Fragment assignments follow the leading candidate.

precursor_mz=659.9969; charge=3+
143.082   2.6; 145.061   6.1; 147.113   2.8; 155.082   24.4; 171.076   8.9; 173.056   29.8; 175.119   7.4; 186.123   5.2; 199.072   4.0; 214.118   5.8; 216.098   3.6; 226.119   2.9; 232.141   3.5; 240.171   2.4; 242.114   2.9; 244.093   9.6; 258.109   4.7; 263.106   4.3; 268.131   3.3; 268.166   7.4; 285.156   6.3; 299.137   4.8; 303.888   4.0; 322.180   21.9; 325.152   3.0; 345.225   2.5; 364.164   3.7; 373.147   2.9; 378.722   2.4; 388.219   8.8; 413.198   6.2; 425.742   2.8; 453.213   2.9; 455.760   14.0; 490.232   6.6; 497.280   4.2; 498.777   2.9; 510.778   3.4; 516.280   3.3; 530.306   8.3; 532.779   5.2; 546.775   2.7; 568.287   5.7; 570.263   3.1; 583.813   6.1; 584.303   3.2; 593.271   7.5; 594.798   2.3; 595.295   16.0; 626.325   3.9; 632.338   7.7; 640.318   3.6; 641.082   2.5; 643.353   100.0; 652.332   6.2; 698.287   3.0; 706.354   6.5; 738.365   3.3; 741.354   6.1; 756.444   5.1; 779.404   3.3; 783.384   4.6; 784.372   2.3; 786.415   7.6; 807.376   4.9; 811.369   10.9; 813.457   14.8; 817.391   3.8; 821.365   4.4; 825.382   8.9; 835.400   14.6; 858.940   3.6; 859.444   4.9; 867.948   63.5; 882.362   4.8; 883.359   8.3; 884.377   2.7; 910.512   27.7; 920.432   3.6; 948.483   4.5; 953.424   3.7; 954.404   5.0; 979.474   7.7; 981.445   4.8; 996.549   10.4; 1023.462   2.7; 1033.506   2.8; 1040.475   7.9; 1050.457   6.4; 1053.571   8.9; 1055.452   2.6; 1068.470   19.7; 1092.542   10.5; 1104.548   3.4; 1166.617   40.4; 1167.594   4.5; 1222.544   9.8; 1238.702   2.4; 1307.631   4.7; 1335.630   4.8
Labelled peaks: 143.082 int. P[Oxidation]G-CO | 145.061 a2 | 155.082 int. PG | 171.076 int. P[Oxidation]G | 173.056 b2 | 175.119 y1 | 216.098 a3 | 232.141 y2 | 242.114 int. GAP[Oxidation] | 244.093 b3 | 258.109 int. P[Oxidation]GS | 268.166 int. PGL | 299.137 int. P[Oxidation]GQ | 322.180 y6 2+ | 345.225 y3 | 378.722 y7 2+ | 455.760 y9 2+ | 530.306 y5 | 568.287 int. P[Oxidation]GRP[Oxidation]GA | 570.263 b6 | 626.325 y6-NH3 | 643.353 y6 | 756.444 y7 | 811.369 b9 | 813.457 y8 | 817.391 b18 2+ | 858.940 y18-H2O 2+ | 859.444 y18-H2O 2+ M+1 | 867.948 y18 2+ | 910.512 y9 | 981.445 b11 | 1040.475 a12 | 1050.457 b12-H2O | 1068.470 b12 | 1222.544 b14 | 1307.631 a15 | 1335.630 b15
Match: DGAP[Oxidation]GRP[Oxidation]GAP[Oxidation]GSPGLP[Oxidation]GQIGR - 0.70
Neutral mass: 1976.969 Da

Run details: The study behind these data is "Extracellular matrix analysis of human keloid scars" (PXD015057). The sample was taken from Homo sapiens. The sample was digested using trypsin. The peptides were measured on Q Exactive.